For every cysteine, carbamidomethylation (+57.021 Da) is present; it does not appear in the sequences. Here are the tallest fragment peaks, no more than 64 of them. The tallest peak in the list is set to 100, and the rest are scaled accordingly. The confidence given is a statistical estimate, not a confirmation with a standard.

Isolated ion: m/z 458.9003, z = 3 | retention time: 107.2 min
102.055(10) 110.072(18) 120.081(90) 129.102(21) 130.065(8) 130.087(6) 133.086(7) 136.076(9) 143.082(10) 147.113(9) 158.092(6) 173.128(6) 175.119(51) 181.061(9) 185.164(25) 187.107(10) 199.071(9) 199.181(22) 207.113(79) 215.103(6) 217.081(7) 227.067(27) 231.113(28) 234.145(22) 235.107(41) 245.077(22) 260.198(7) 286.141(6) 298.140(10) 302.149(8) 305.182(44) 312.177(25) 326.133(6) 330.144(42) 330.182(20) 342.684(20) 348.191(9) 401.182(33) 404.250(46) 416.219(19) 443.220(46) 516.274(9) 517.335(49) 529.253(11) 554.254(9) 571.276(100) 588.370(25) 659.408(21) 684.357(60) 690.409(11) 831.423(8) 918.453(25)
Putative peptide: EDVLSFIQMHR (confidence 0.99)
Modified residues: none
Theoretical neutral mass: 1373.6762 Da
Matched intensity: 59%
Bond coverage: 9 of 10
Protein: Cap-specific mRNA (nucleoside-2'-O-)-methyltransferase 1 (CMTR1, Q8N1G2)
Explained peaks:
m/z 102.055: a1
m/z 110.072: imm(H)
m/z 120.081: imm(F)
m/z 158.092: y1-NH3
m/z 175.119: y1
m/z 187.107: int DV-CO
m/z 207.113: int SF-CO
m/z 215.103: int DV
m/z 217.081: a2
m/z 227.067: b2-H2O
m/z 235.107: int SF
m/z 245.077: b2
m/z 286.141: y4++
m/z 312.177: y2
m/z 326.133: b3-H2O
m/z 330.182: int LSF-H2O
m/z 342.684: y5++
m/z 348.191: int LSF
m/z 416.219: y6++
m/z 443.220: y3
m/z 516.274: y8++
m/z 554.254: y4-NH3
m/z 571.276: y4
m/z 684.357: y5
m/z 831.423: y6
m/z 918.453: y7

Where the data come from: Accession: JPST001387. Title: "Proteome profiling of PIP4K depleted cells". Taxonomy: Homo sapiens. Recorded for this sample: strain: U2OS; material: cells. enzyme=trypsin. Mass spectrometer used: Q Exactive.